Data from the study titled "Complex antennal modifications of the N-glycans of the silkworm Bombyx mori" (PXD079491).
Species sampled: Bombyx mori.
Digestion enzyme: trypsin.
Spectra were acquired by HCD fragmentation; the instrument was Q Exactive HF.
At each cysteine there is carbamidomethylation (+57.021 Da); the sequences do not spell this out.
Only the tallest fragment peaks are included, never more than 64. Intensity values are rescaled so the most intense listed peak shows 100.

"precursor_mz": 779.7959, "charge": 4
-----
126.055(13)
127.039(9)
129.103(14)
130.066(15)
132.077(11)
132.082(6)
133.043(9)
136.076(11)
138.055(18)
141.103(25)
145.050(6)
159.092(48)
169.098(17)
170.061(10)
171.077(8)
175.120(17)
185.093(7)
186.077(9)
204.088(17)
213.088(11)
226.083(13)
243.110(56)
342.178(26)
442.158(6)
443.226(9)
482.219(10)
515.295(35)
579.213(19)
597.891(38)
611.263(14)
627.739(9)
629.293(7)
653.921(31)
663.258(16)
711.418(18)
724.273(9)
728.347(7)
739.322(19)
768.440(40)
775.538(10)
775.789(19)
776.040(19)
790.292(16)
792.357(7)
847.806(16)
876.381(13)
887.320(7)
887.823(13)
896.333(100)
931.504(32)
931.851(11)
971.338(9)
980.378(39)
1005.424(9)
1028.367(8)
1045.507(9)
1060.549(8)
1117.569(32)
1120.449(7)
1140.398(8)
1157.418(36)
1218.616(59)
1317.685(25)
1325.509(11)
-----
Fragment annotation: 896.333 [y14++], 159.092 [immonium W], 980.378 [y16++], 597.891 [y14+++], 1157.418 [b9+], 653.921 [y16+++], 141.103 [int PA-CO], 776.040 [parent-NH3++++ 2nd isotope], 579.213 [b9++], 739.322 [y5+], 775.789 [parent-NH3++++ isotope], 169.098 [int PA], 175.120 [y1+], 663.258 [b11++], 847.806 [y13++], 790.292 [y12++], 611.263 [y4+], 876.381 [y6+], 887.823 [y14-NH3++], 931.851 [y15++], 213.088 [int PD], 1325.509 [b11+], 775.538 [parent-NH3++++], 482.219 [y3+], 1005.424 [y7+], 724.273 [int PHCEAE], 133.043 [immonium C(cam)], 627.739 [b10++], 1028.367 [b8+], 887.320 [y14-H2O++], 1120.449 [y8+], 185.093 [int PD-CO], 442.158 [int PDND]
Match: WSCPHCEAEPAPDNDDDDEHQEFCR [confident]
Monoisotopic mass: 3115.1403 Da
Matched intensity: 54%
Cleavages seen: 13 of 24
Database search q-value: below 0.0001
Protein's organism: Bombyx mori